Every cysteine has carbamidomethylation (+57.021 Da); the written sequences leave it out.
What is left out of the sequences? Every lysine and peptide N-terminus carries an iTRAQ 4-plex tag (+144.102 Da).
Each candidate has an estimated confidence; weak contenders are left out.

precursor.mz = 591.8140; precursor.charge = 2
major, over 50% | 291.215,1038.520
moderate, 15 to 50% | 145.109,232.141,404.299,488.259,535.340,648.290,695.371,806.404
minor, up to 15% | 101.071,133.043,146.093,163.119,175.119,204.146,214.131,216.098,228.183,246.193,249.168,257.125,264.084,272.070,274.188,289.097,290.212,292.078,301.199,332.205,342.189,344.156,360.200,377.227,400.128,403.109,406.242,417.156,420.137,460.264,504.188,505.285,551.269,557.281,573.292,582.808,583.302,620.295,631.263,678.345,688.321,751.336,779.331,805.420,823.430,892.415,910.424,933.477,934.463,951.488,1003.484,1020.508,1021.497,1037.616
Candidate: SQQCMLK [very strong, 99%]
Monoisotopic mass: 1181.6140 Da
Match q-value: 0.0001
Protein: Acrosomal protein SP-10 (Acrv1, P50289)
Position in protein: 210-216
Measured neutral mass: 1181.613 Da
Annotation: 291.215 is y1, 404.299 is y2, 535.340 is y3, 695.371 is y4, 823.430 is y5, 951.488 is y6, 232.141 is b1, 360.200 is b2, 488.259 is b3, 648.290 is b4, 779.331 is b5, 892.415 is b6, 274.188 is y1-NH3, 678.345 is y4-NH3, 806.404 is y5-NH3, 934.463 is y6-NH3, 342.189 is b2-H2O, 631.263 is b4-NH3, 204.146 is a1, 332.205 is a2, 460.264 is a3, 620.295 is a4, 751.336 is a5, 582.808 is precursor-H2O 2+, 583.302 is precursor-NH3 2+, 257.125 is int. QQ, 264.084 is int. CM-CO, 289.097 is int. QC, 292.078 is int. CM, 417.156 is int. QQC, 420.137 is int. QCM, 101.071 is Imm-Q, 133.043 is Imm-C(cam), 145.109 is tag ion

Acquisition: The sample was obtained from Mus musculus. Sample conditions: material: sperm; itraq mix: Cmtm4 knockout and wild type. Proteolytic enzyme: trypsin. Instrument: Q Exactive.